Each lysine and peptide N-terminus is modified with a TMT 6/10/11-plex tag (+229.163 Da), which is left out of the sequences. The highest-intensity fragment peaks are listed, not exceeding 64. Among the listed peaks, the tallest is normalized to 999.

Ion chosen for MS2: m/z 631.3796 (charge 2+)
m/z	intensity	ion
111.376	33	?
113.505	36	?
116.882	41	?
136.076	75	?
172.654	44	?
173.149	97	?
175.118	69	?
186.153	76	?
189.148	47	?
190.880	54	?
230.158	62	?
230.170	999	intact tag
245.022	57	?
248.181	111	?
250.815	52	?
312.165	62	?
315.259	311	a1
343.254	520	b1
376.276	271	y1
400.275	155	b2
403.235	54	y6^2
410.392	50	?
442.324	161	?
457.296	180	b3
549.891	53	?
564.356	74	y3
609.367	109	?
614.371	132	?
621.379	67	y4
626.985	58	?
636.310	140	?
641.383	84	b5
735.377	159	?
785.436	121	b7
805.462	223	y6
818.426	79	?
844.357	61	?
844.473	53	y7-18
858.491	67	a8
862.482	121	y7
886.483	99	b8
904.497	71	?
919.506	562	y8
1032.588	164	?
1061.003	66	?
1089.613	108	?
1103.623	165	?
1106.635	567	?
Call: LGGPSGSTK
How sure: 0.99
Modified residues: only the fixed ones
Calculated mass: 1260.7443 Da
Precursor mass error: +0.2 ppm
Cleavages seen: 7 of 8
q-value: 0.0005
Organism: Canis lupus
Precursor neutral mass: 1260.745 Da

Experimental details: Sample origin: Canis lupus familiaris. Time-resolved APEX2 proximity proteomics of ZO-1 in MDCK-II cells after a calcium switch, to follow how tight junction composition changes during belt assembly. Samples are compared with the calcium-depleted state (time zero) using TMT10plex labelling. Recorded for this sample: strain: MDCK-II. Digestion protease: trypsin. What were the spectra measured on? Orbitrap Fusion Lumos.